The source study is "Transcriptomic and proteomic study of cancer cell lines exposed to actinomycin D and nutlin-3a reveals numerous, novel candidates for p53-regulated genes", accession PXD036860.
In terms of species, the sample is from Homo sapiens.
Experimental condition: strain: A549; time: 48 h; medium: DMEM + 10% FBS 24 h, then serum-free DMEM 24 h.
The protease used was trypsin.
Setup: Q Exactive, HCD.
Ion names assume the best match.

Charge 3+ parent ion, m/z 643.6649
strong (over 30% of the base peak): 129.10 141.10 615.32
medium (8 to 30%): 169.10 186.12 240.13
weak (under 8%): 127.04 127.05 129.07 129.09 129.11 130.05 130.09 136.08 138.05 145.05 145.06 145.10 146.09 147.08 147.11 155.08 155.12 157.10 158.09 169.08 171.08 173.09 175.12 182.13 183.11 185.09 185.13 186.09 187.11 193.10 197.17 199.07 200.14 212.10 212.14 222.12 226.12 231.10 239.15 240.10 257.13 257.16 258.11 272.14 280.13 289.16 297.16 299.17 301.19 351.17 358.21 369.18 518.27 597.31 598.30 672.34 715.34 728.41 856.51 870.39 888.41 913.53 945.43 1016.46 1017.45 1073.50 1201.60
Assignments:
y1-NH3 158.09
y1 175.12
b1 186.12
y4-H2O++ 222.12
int. PGA 226.12
b2-H2O 239.15
b2-NH3 240.13
b2 257.16
y2-NH3 272.14
y2 289.16
b3 358.21
y5 518.27
y6-H2O 597.31
y6-NH3 598.30
y6 615.32
b6 672.34
y7 728.41
y8 856.51
b9 945.43
b10 1073.50
b11 1201.60
Hits:
#1 [Carbamidomethyl]-KATEGQGSEQKIPGATNR: low, 40%
#2 K[Carbamidomethyl]ATEGQGSEQKIPGATNR: very low, 15%
#3 KATEGQGSEQK[Carbamidomethyl]IPGATNR: very low, 10%
#4 KATE[Carbamidomethyl]GQGSEQKIPGATNR: very low, 5%
#5 something else: very low, 30%
Positional isomers that this scan does not fully resolve.
Precursor neutral mass: 1927.973 Da